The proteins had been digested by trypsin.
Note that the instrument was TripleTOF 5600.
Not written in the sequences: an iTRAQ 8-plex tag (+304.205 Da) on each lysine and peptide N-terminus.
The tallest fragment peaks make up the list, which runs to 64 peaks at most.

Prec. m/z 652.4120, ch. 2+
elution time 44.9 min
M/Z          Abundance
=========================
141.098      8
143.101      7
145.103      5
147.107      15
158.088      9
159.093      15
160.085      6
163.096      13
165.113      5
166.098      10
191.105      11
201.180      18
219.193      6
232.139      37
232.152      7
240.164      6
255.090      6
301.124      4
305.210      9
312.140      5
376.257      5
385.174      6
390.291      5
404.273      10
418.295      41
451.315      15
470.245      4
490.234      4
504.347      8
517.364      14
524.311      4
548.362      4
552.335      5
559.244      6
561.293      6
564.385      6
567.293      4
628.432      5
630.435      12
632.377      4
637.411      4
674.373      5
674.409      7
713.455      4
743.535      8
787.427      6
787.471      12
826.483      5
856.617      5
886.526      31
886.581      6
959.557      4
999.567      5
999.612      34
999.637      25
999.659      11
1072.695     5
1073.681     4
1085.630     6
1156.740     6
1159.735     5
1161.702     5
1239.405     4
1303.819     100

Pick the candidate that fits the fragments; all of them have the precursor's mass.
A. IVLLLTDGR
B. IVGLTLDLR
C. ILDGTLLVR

(A)

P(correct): 99%
Peak identities: 232.139: y2 +GR, 561.293: y5 +LTD, 674.373: y6 +L, 787.471: y7 +L, 886.526: y8 +V, 418.295: b1 +I, 517.364: b2 +V, 743.535: b4 +LL, 856.617: b5 +L, 1072.695: b7 +TD, 1303.819: precursor, 305.210: intact tag